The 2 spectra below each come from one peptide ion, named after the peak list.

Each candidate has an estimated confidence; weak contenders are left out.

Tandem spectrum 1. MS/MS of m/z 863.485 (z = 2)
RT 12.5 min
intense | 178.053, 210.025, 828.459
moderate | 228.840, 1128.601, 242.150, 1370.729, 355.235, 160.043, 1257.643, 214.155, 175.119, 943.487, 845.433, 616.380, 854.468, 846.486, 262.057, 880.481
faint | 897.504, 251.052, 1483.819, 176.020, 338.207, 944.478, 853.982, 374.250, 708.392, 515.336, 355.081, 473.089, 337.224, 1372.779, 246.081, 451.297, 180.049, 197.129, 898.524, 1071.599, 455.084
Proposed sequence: QLILEGKDPDLEAKR picked at isotope +1
Match confidence: 99%
Elemental formula: C75H129N21O25; Theoretical neutral mass: 1723.9468 Da; Matched intensity: 40%; Measured neutral mass: 1724.955 Da (M+1 peak); Order not fixed by the main ion series: Q1-L2, G6-K7, P9-D10, L11-E12, A13-K14
Annotated peaks:
| m/z | ion |
|---|---|
| 175.119 | y1 |
| 214.155 | a2 |
| 242.150 | b2 |
| 337.224 | b3-H2O |
| 338.207 | b3-NH3 |
| 355.235 | b3 |
| 374.250 | y3 |
| 451.297 | b4-NH3 |
| 616.380 | y5 |
| 828.459 | y7 |
| 853.982 | prec-H2O^2+ |
| 854.468 | prec-NH3^2+ |
| 880.481 | b8-NH3 |
| 897.504 | b8 |
| 943.487 | y8 |
| 1128.601 | y10 |
| 1257.643 | y11 |
| 1370.729 | y12 |
| 1483.819 | y13 |

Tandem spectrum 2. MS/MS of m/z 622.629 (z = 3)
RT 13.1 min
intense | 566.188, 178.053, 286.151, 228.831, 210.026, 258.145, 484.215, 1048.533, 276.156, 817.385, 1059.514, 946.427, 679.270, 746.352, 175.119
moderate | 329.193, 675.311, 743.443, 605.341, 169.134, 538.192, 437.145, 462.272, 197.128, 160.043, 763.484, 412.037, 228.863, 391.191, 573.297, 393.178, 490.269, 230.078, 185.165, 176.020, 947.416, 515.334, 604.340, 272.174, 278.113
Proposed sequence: REC[+47.9847]EIKLEAAHFDEK
Match confidence: 90%
Elemental formula: C78H124N22O29S; Theoretical neutral mass: 1864.8625 Da; Matched intensity: 42%; Measured neutral mass: 1864.865 Da; Order not fixed by the main ion series: R1-E2, H11-D13, E14-K15
Annotated peaks:
| m/z | ion |
|---|---|
| 258.145 | y2-H2O |
| 276.156 | y2 |
| 286.151 | b2 |
| 437.145 | b3 |
| 538.192 | a4 |
| 566.188 | b4 |
| 675.311 | y5 |
| 679.270 | b5 |
| 746.352 | y6 |
| 817.385 | y7 |
| 946.427 | y8 |
| 1059.514 | y9 |

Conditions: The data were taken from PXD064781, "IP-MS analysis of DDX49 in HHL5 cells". Sample source (organism): Homo sapiens. The sample: strain: HHL5; material: hepatocyte cell line cells; treatment: oleic acid/palmitic acid; time: 24 h; extract: anti-Flag immunoprecipitation, SDS-PAGE lane. The proteins had been digested by trypsin. MS/MS on Orbitrap Exploris 480, fragmentation by HCD.